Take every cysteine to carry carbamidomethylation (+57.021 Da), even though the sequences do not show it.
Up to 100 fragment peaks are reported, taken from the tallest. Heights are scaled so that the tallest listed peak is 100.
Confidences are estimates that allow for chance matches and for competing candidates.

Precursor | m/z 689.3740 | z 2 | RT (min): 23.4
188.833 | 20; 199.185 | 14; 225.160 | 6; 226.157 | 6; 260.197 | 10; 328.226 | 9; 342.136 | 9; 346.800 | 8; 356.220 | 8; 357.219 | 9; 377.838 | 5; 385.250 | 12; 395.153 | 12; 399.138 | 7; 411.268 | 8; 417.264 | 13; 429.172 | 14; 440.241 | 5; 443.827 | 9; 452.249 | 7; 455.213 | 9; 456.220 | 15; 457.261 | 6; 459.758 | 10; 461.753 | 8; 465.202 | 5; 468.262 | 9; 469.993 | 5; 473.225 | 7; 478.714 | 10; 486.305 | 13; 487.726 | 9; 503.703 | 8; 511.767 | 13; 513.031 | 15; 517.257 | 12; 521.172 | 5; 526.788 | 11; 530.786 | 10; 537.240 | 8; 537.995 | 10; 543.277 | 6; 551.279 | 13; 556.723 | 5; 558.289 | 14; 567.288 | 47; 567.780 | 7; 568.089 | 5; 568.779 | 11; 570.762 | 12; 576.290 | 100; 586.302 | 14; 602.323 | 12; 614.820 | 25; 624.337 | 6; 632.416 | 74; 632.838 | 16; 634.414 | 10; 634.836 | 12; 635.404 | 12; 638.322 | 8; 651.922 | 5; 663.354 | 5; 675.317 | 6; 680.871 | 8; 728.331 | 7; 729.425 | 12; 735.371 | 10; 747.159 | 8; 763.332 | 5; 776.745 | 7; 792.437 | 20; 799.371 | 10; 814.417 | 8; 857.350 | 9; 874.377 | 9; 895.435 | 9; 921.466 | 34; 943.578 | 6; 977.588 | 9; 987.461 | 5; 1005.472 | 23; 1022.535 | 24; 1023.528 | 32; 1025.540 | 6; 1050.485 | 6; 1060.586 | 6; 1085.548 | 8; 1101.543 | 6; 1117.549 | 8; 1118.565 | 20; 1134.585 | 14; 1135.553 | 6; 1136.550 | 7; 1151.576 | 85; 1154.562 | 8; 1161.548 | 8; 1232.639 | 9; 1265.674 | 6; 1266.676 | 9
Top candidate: LLETECPKFLK, very high
PTMs: only the fixed ones
Explained intensity: 39%
Bonds covered: 7 of 10
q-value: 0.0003
Precursor neutral mass: 1376.733 Da
Ion assignments:
- 260.197: y2
- 328.226: a3
- 356.220: b3
- 452.249: y7-H2O++
- 457.261: b4
- 473.225: int LETE
- 486.305: int PKFL
- 511.767: y8++
- 567.288: y9-H2O++
- 567.780: y9-NH3++
- 576.290: y9++
- 586.302: b5
- 632.416: y5
- 632.838: y10++
- 680.871: p-NH3++
- 728.331: b6-H2O
- 792.437: y6
- 1022.535: y8
- 1101.543: b9-NH3
- 1118.565: b9
- 1151.576: y9

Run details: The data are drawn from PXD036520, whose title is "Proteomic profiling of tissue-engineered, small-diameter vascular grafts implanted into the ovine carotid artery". The sample was prepared from Ovis aries. For digestion, trypsin was used. The instrument in this experiment was timsTOF Pro.